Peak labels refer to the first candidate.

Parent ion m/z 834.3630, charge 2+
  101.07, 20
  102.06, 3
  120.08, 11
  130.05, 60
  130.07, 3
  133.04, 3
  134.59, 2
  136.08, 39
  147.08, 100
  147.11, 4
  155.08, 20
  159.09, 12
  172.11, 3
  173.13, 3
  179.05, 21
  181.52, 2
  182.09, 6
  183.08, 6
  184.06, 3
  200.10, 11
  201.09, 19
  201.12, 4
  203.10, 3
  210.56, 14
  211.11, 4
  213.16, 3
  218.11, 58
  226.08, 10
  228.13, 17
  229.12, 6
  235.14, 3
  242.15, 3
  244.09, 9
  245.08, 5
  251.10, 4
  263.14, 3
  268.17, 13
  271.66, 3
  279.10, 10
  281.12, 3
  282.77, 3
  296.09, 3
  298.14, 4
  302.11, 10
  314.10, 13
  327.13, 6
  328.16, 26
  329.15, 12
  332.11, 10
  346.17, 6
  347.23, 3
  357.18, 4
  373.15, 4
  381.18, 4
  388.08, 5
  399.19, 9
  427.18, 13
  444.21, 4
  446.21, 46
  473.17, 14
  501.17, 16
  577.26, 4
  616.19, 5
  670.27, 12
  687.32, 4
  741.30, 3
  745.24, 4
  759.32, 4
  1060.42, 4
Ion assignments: 147.08 = y(1) +Q | 218.11 = y(2) +A | 346.17 = y(3) +Q | 245.08 = b(2) +ED | 332.11 = b(3) +S | 759.32 = b(7) | 1060.42 = b(9) +WD | 130.05 = y(1)-NH3 | 200.10 = y(2)-H2O | 201.09 = y(2)-NH3 | 328.16 = y(3)-H2O | 329.15 = y(3)-NH3 | 314.10 = b(3)-H2O | 427.18 = b(4)-H2O | 670.27 = b(6)-H2O | 741.30 = b(7)-H2O | 102.06 = a(1) | 173.13 = internal SL-CO | 201.12 = internal SL | 228.13 = internal VQ | 235.14 = internal YV-CO | 242.15 = internal LQ | 244.09 = internal QD | 251.10 = internal DY-CO | 263.14 = internal YV | 279.10 = internal DY | 302.11 = internal WD | 357.18 = internal LQD | 373.15 = internal DAW | 444.21 = internal DSLQ | 101.07 = immonium Q | 136.08 = immonium Y | 159.09 = immonium W
Interpretation: EDSLQDAWDYVQAQ
Confidence: very strong
Modifications: none; Elemental formula: C72H102N18O28; Theoretical neutral mass: 1666.7111 Da; Explained intensity: 65%; Bond coverage: 7 of 13; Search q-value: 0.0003; Measured neutral mass: 1666.711 Da; Peptide ends: one end was not made by the enzyme

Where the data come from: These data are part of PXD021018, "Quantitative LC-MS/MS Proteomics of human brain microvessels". Species of origin: Homo sapiens. Sample conditions: material: brain microvessels; extract: tryptic peptides (FASP). Protein cleavage by trypsin. Peptides were fragmented with HCD and the spectra were recorded on Q Exactive HF.